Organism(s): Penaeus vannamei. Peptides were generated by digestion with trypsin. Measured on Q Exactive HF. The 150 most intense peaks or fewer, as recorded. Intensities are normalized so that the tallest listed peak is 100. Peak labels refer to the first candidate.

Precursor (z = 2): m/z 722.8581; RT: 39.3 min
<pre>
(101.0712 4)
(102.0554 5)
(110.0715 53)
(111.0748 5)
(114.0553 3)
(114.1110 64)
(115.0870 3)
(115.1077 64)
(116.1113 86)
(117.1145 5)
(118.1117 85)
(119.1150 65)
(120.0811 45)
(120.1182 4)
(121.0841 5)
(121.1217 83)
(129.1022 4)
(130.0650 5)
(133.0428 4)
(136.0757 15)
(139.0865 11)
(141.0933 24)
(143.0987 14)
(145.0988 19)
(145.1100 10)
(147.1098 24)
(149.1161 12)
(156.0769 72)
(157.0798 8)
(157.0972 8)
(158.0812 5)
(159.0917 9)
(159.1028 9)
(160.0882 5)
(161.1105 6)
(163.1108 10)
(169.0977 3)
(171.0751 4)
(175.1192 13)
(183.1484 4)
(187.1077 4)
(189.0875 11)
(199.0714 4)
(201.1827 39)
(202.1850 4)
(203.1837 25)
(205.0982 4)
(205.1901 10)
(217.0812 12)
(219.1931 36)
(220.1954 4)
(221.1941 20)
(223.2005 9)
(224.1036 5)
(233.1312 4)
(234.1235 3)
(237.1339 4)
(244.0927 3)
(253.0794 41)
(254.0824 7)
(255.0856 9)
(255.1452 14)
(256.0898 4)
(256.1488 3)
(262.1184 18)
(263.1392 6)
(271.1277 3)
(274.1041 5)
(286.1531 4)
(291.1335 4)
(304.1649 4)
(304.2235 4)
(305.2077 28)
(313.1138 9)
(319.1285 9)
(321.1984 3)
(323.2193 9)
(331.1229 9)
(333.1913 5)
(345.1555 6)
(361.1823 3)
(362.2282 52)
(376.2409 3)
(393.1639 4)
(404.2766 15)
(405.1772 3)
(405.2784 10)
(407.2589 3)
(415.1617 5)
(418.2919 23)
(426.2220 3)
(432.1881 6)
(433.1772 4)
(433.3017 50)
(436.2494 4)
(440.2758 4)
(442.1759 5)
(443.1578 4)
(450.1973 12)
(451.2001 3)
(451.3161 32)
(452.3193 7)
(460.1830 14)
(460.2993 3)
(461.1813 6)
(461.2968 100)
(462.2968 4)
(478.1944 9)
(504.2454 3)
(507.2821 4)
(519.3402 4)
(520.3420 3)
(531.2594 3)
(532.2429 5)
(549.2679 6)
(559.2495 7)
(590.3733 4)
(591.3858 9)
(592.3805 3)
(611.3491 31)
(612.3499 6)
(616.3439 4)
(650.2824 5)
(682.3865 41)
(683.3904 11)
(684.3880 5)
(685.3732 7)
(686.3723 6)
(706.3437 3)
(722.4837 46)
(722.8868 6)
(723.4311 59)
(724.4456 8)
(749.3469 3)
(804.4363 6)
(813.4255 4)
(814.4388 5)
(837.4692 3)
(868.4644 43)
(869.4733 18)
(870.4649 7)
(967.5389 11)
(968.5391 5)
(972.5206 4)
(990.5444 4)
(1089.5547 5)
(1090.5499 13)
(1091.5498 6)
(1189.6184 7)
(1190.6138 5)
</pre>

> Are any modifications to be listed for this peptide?
Yes. On the peptide: carbamidomethylation on C9 and an iTRAQ 8-plex tag on K10.

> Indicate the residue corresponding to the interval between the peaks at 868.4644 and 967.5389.
Taking the difference yields 99.0745, in agreement with valine (V), residue mass 99.0684.

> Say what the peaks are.
y1 = 451.3161, y2 = 611.3491, y3 = 682.3865, y4 = 868.4644, y5 = 967.5389, b2 = 217.0812, b3 = 274.1041, b4 = 331.1229, b5 = 478.1944, b2-18 = 199.0714, b4-18 = 313.1138, b5-18 = 460.1830, b6-18 = 559.2495, a2 = 189.0875, a5 = 450.1973, immonium E = 102.0554, immonium C(cam) = 133.0428, immonium W = 159.0917, tag reporter = 114.1110, tag reporter = 115.1077, tag reporter = 116.1113, tag reporter = 117.1145, tag reporter = 118.1117, tag reporter = 119.1150, tag reporter = 120.1182, tag reporter = 121.1217, a5 iso1 = 451.2001, y1 iso1 = 452.3193, y2 iso1 = 612.3499, y3 iso1 = 683.3904, y3 iso2 = 684.3880, y4 iso1 = 869.4733, y5 iso1 = 968.5391

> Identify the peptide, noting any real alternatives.
SEGGFVWAC[Carbamidomethyl]K[iTRAQ8plex]
Probability correct: 99%

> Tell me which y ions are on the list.
y1, y2, y3, y4 and y5.